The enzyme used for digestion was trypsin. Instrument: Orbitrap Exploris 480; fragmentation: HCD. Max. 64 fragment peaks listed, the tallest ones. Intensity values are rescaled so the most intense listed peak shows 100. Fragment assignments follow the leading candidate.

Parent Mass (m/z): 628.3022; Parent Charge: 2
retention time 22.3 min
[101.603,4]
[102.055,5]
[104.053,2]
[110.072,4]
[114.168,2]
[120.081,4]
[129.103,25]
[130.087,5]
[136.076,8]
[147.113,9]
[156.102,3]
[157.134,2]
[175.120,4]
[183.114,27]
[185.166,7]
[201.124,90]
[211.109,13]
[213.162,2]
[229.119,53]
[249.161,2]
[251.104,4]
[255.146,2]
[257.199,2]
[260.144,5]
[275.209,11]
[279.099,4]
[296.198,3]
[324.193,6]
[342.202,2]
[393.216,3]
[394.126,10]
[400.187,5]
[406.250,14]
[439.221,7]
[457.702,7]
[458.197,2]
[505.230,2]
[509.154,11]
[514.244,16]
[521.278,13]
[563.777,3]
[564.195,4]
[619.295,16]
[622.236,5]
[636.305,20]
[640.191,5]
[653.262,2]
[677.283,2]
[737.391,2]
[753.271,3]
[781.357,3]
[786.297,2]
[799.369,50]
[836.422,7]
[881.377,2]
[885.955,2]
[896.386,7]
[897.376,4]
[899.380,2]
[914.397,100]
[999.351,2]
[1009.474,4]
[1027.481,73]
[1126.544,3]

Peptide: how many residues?
Its length is 10 residues.

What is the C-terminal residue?
Lysine [K].

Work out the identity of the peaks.
102.06  a1
104.05  Imm-M
129.10  y1-H2O
130.09  y1-NH3
136.08  Imm-Y
147.11  y1
185.17  internal VI-CO
201.12  a2
211.11  b2-H2O
213.16  internal VI
229.12  b2
251.10  internal DY-CO
257.20  y2-H2O
260.14  internal MK
275.21  y2
279.10  internal DY
324.19  b3-H2O
342.20  b3
394.13  internal DYD
400.19  y6(2+)
406.25  y3
439.22  b4-H2O
457.70  y7(2+)
509.15  internal DYDD
514.24  y8(2+)
521.28  y4
563.78  y9(2+)
619.30  parent-H2O(2+)
636.31  y5
781.36  y6-H2O
799.37  y6
896.39  y7-H2O
897.38  y7-NH3
914.40  y7
1009.47  y8-H2O
1027.48  y8
1126.54  y9

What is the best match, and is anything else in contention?
EVIDYDDMKK
ID confidence: 99%
Alternatives: n/a

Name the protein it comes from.
Pyruvate:ferredoxin oxidoreductase (poR, Q726T1, Nitratidesulfovibrio vulgaris), residues 184 to 193.

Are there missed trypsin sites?
1, C-terminal to K9.

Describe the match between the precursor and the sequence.
The calculated m/z is 628.2974, so the error is +7.7 ppm.

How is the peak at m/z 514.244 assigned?
That peak, m/z 514.244, is y8(2+): the last 8 residues (IDYDDMKK), charge 2+.